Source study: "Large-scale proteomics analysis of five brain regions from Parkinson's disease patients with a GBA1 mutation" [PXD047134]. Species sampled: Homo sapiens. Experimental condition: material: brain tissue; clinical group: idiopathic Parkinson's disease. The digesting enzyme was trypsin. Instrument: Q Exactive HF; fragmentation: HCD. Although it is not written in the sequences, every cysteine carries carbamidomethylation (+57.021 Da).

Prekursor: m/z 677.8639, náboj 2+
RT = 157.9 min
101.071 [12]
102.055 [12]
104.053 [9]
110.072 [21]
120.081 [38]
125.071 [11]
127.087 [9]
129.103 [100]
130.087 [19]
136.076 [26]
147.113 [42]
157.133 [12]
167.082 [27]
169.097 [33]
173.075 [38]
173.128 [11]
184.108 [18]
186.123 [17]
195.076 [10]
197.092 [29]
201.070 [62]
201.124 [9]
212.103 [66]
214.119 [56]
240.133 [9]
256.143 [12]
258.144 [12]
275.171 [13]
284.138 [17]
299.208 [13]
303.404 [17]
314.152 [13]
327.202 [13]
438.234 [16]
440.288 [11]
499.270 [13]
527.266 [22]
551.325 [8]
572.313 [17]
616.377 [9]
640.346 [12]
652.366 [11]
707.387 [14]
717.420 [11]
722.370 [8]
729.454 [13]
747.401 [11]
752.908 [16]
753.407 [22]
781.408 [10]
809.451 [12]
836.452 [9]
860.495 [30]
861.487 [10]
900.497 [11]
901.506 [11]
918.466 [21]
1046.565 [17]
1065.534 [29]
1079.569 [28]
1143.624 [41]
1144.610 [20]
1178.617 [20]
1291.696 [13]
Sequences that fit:
* PNPWLQIDLMK (very strong, 99%)
Formula: C63H99N15O16S | Monoisotopic mass: 1353.7115 Da | Bonds covered: 5 of 10 | Protein match: Contactin-associated protein 1 (CNTNAP1, P78357) | Position in protein: 68-78 | Organism: Homo sapiens | Precursor neutral mass: 1353.713 Da | Specificity: one end was not made by the enzyme
Peak labels:
- 101.071: imm Q
- 104.053: imm M
- 129.103: y1-H2O
- 130.087: y1-NH3
- 147.113: y1
- 184.108: a2
- 195.076: b2-NH3
- 212.103: b2
- 572.313: y9^2
- 747.401: y6
- 860.495: y7
- 1046.565: y8
- 1143.624: y9